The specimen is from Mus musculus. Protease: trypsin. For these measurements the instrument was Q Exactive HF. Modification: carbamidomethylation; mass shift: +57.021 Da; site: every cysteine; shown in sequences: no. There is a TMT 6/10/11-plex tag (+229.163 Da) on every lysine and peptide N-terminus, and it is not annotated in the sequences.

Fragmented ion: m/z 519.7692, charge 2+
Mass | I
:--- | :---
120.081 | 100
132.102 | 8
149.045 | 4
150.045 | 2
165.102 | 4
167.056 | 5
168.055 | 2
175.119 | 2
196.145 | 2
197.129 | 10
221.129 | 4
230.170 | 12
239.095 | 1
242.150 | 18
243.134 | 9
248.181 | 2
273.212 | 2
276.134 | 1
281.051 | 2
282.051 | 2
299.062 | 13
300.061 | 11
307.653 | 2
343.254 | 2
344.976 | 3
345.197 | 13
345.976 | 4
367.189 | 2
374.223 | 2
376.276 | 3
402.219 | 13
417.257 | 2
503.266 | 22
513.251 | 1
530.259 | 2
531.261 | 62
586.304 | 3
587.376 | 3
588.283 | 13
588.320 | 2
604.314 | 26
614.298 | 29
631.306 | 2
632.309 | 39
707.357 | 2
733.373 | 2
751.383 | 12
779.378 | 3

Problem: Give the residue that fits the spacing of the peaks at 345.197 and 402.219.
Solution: The two peaks differ by 57.022; this matches glycine (G), residue mass 57.021.

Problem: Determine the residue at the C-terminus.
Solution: Leucine or isoleucine, i.e. L/I.

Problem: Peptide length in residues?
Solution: Its length is 7 residues.

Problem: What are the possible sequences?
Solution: {"DGETFQL": "98%"}

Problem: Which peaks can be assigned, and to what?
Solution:
m/z 120.081: imm F
m/z 132.102: y1
m/z 230.170: intact tag
m/z 242.150: y2-18
m/z 243.134: y2-17
m/z 276.134: internal FQ
m/z 345.197: b1
m/z 374.223: a2
m/z 402.219: b2
m/z 503.266: a3
m/z 513.251: b3-18
m/z 531.261: b3
m/z 604.314: a4
m/z 614.298: b4-18
m/z 632.309: b4
m/z 751.383: a5
m/z 779.378: b5

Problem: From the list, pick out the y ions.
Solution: y1.

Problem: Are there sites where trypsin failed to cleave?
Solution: Missed sites: 0.